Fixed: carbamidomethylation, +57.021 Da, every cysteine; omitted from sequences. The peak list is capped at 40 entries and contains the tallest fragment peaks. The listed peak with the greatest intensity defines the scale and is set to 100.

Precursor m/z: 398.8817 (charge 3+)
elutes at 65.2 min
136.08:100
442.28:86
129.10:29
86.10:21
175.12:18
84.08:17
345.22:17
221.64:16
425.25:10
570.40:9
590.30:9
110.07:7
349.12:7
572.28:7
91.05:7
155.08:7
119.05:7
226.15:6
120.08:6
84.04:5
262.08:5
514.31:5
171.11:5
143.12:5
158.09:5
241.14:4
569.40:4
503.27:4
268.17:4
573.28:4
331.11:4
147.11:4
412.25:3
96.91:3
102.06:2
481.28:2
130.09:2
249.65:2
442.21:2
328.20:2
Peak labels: 175.12: y1, 345.22: y3, 442.28: y4, 221.64: y4^2+, 503.27: b4, 590.30: b5, 158.09: y1-NH3, 328.20: y3-NH3, 425.25: y4-NH3, 572.28: b5-H2O, 143.12: internal-GI-CO, 155.08: internal-PG, 171.11: internal-GI, 262.08: internal-TC, 268.17: internal-PGI, 331.11: internal-TCS-H2O, 349.12: internal-TCS, 84.08: imm K-NH3, 86.10: imm L/I, 136.08: imm Y
Sequence: KLTCSYPGIR
ID confidence: almost certain
PTMs: only the fixed ones
Formula: C52H87N15O15S
Theoretical neutral mass: 1193.6227 Da
Error: +0.5 ppm
Explained intensity: 75%
Cleavages seen: 5 of 9
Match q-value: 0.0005
Neutral mass: 1193.623 Da
Stretches of unproven order: K1-C4, G8-I9

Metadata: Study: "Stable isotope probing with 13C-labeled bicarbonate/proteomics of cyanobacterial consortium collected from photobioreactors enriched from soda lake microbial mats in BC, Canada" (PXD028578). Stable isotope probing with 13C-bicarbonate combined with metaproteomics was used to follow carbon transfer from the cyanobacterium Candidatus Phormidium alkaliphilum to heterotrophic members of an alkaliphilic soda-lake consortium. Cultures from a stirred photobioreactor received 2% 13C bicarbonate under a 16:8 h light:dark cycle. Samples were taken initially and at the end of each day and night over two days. Recorded for this sample: organism: cyanobacterial consortium (Candidatus Phormidium alkaliphilum with heterotrophic bacteria); material: cell pellet; treatment: 13C-bicarbonate (2% 13C); setting: stirred photobioreactor, 16:8 h light:dark. Peptides were produced with trypsin as the protease. Recorded with HCD fragmentation (instrument: Q Exactive).